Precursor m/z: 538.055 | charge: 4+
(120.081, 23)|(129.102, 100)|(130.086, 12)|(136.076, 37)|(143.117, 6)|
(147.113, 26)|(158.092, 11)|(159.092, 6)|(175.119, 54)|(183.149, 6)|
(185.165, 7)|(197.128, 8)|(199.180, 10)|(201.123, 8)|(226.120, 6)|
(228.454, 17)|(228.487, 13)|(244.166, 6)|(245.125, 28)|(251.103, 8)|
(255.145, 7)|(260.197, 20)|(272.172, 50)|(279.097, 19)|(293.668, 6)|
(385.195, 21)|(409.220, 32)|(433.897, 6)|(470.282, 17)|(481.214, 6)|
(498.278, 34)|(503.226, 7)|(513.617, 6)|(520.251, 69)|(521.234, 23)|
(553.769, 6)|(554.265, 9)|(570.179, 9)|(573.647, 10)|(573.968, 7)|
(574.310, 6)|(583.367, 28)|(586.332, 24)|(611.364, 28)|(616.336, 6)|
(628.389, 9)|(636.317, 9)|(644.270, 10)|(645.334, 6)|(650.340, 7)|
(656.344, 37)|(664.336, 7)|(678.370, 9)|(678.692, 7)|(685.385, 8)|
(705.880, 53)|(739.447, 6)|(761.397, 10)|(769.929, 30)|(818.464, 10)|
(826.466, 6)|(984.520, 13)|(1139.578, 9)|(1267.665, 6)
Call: RGNGLIKVNGRPLEMIEPR
Estimated probability: 0.99
PTMs: none
Calculated mass: 2148.1950 Da
Bonds covered: 10 of 18
Protein match: Small ribosomal subunit protein uS9 (RPS16, P62249)
What each peak is: [(175.119, "y1"), (272.172, "y2"), (645.334, "y5"), (984.520, "y8"), (656.344, "y11++"), (705.880, "y12++"), (769.929, "y13++"), (513.617, "y13+++"), (826.466, "y14++"), (385.195, "b4"), (498.278, "b5"), (611.364, "b6"), (818.464, "b15++"), (158.092, "y1-NH3"), (255.145, "y2-NH3"), (470.282, "a5"), (583.367, "a6")]

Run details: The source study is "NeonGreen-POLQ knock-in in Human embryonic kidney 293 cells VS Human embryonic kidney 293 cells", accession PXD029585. The sample analysed here came from Homo sapiens. Sample details: strain: HEK-293T; material: nuclear extract; extract: mNeonGreen-Trap immunoprecipitation. The protein sample was treated with trypsin for digestion. The fragmentation method was HCD, and the measurements were made on Orbitrap Exploris 480.